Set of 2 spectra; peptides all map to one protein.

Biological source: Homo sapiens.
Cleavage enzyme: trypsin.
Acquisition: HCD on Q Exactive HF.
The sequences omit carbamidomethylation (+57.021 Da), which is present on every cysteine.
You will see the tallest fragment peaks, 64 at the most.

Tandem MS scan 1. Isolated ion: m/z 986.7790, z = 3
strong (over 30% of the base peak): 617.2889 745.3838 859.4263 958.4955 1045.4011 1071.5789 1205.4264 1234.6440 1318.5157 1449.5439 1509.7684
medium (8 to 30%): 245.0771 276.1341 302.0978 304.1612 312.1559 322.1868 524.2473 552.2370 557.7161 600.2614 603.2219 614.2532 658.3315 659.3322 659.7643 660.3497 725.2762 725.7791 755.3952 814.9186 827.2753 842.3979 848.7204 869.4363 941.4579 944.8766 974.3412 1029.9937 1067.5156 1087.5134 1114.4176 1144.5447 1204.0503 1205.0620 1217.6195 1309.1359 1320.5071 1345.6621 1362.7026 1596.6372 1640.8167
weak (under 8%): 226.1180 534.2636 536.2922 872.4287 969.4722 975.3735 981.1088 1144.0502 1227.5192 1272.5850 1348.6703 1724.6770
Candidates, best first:
1) DEGLHCDFACLMFQYLVNKPSEER, 0.99
What each peak is:
mz,ion
245.0771,b2
276.1341,int(FQ)
302.0978,b3
304.1612,y2
524.2473,a5
536.2922,y9²⁺
552.2370,b5
600.2614,y5-NH3
603.2219,b10²⁺
617.2889,y5
659.7643,b11²⁺
725.2762,b12²⁺
725.7791,b12²⁺ M+1
745.3838,y6
755.3952,y12²⁺
842.3979,y7-NH3
859.4263,y7
941.4579,y8-NH3
958.4955,y8
981.1088,precursor-NH3³⁺
1045.4011,b9
1071.5789,y9
1204.0503,y19²⁺
1205.4264,b10
1217.6195,y10-NH3
1234.6440,y10
1272.5850,y20²⁺
1318.5157,b11
1345.6621,y11-NH3
1362.7026,y11
1449.5439,b12
1509.7684,y12
1596.6372,b13
1640.8167,y13
1724.6770,b14

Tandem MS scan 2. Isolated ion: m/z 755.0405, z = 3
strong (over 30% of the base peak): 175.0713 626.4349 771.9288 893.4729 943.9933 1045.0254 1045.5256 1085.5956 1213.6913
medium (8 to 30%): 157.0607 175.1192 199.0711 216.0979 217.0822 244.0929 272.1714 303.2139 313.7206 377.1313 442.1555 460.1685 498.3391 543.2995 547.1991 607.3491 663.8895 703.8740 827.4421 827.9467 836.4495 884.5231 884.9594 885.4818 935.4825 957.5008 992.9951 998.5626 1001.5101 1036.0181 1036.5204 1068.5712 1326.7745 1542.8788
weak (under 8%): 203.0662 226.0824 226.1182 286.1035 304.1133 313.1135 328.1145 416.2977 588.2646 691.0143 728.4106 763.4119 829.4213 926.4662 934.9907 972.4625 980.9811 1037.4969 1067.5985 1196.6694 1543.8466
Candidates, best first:
1) SSSDTNESEIKSNEEPLLRK, 0.99
What each peak is:
mz,ion
157.0607,b2-H2O
175.0713,b2
199.0711,int(DT-H2O)
203.0662,int(SD)
216.0979,int(TN)
217.0822,int(DT)
244.0929,b3-H2O
286.1035,int(SDT-H2O)
303.2139,y2
304.1133,int(SDT)
313.7206,y5²⁺
377.1313,b4
416.2977,y3
460.1685,b5-H2O
543.2995,y9²⁺
607.3491,y10²⁺
626.4349,y5
663.8895,y11²⁺
728.4106,y12²⁺
763.4119,y13-NH3²⁺
771.9288,y13²⁺
827.4421,y14-H2O²⁺
827.9467,y14-H2O²⁺ M+1
836.4495,y14²⁺
884.5231,y7
884.9594,y15-NH3²⁺
893.4729,y15²⁺
934.9907,y16-H2O²⁺
935.4825,y16-NH3²⁺
943.9933,y16²⁺
992.9951,y17-NH3²⁺
998.5626,y8
1001.5101,y17²⁺
1036.0181,y18-H2O²⁺
1036.5204,y18-NH3²⁺
1045.0254,y18²⁺
1045.5256,y18²⁺ M+1
1068.5712,y9-NH3
1085.5956,y9
1196.6694,y10-NH3
1213.6913,y10
1326.7745,y11

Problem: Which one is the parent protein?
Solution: Ribonucleoside-diphosphate reductase subunit M2 B (RRM2B, Q7LG56).

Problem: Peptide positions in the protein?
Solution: SSSDTNESEIKSNEEPLLRK (18-37), DEGLHCDFACLMFQYLVNKPSEER (227-250).

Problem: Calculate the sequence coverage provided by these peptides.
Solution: 44 of its 351 residues (13%).